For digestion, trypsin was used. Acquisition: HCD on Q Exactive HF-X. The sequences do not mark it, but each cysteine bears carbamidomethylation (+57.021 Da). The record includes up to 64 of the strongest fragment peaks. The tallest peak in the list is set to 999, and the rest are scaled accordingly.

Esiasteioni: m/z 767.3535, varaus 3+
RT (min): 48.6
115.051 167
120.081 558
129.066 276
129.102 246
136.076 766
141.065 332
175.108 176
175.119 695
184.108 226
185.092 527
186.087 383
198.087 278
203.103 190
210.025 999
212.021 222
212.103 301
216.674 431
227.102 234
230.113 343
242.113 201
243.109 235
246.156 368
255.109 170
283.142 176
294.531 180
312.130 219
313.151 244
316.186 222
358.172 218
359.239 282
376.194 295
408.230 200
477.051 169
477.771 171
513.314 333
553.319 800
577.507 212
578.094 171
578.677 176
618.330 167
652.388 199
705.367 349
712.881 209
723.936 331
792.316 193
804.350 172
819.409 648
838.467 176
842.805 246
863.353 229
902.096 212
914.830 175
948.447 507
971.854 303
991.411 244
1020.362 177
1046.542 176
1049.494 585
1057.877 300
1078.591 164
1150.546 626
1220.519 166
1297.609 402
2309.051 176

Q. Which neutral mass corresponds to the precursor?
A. That works out to 2299.039 Da: (m/z − 1.00728) × 3.

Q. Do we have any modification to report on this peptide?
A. Yes. What should be reported: a diglycine remnant of ubiquitin on K17.

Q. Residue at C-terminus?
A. It is arginine (R).

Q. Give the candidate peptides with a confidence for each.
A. AGTTGTSYTYFTTENSK[GG]NSR (confidence 99%)

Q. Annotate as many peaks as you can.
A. 175.119: y1 +R | 376.194: y3 +NS | 618.330: y4 +K[GG] | 705.367: y5 +S | 819.409: y6 +N | 948.447: y7 +E | 1049.494: y8 +T | 1150.546: y9 +T | 1297.609: y10 +F | 129.066: b2 +AG | 230.113: b3 +T | 212.103: b3-H2O | 313.151: b4-H2O | 120.081: imm F | 136.076: imm Y